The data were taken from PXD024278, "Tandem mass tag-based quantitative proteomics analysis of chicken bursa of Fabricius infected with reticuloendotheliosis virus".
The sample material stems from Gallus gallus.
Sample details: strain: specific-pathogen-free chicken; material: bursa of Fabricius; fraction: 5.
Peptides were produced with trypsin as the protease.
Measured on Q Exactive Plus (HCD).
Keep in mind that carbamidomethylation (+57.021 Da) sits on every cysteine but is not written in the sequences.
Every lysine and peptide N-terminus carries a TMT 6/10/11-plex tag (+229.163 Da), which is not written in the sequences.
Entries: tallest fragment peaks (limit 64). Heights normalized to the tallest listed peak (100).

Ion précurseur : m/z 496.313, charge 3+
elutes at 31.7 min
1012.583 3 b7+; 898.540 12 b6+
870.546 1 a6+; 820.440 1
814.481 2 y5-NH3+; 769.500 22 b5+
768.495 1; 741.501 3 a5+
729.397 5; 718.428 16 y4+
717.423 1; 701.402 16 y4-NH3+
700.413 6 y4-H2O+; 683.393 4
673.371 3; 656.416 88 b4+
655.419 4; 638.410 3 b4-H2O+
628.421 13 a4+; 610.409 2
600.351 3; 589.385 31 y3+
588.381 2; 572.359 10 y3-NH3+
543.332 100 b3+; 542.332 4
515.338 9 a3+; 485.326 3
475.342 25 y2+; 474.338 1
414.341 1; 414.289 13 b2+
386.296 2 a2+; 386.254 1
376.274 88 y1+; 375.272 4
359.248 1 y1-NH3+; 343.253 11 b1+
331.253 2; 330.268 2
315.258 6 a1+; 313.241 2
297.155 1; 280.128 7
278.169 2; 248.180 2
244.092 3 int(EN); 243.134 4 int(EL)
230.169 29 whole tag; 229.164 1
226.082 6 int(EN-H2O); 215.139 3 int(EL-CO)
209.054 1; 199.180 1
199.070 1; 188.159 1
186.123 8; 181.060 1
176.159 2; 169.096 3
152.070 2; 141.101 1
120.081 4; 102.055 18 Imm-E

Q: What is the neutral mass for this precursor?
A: That works out to 1485.917 Da: (m/z − 1.00728) × 3.

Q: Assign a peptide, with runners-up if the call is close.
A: IAELLENVK
How sure: confident

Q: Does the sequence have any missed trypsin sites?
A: None present.

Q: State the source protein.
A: Ubiquitin carboxyl-terminal hydrolase 10 (USP10, Q5ZJN4), residues 382 to 390.

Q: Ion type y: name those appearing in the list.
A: y1, y2, y3 and y4.